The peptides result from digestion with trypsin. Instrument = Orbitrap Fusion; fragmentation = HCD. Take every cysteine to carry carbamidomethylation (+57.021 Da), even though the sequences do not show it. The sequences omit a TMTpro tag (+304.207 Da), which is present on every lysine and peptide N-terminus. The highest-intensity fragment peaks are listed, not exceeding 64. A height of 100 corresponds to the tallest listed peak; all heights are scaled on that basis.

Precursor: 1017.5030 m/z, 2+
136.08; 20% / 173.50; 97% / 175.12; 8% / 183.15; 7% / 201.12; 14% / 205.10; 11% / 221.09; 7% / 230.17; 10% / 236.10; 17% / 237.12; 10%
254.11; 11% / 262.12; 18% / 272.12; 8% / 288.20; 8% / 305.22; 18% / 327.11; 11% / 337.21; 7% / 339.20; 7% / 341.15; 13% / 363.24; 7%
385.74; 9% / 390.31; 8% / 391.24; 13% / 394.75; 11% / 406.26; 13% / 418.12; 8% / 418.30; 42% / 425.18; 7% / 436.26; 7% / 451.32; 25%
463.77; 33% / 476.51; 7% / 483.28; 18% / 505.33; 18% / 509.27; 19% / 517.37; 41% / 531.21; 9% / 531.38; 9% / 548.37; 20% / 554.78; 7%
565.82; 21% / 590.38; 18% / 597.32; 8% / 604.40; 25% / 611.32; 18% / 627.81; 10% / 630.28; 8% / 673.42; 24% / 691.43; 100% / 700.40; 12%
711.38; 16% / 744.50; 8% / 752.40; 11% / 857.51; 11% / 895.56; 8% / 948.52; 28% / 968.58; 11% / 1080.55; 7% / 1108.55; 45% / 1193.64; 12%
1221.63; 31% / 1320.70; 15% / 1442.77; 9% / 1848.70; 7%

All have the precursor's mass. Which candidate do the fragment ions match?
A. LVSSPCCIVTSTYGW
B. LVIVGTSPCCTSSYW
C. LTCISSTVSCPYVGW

A = LVSSPCCIVTSTYGW.

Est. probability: 0.99
Assignments:
  136.08 Y immonium
  205.10 y1
  254.11 SSP-H2O internal
  262.12 y2
  272.12 SSP internal
  305.22 whole tag
  390.31 a1
  418.12 PCC internal
  418.30 b1
  425.18 y3
  517.37 b2
  531.21 PCCI internal
  604.40 b3
  630.28 PCCIV internal
  673.42 b4-H2O
  691.43 b4
  948.52 b6
  1080.55 a7
  1108.55 b7
  1193.64 a8
  1221.63 b8
  1320.70 b9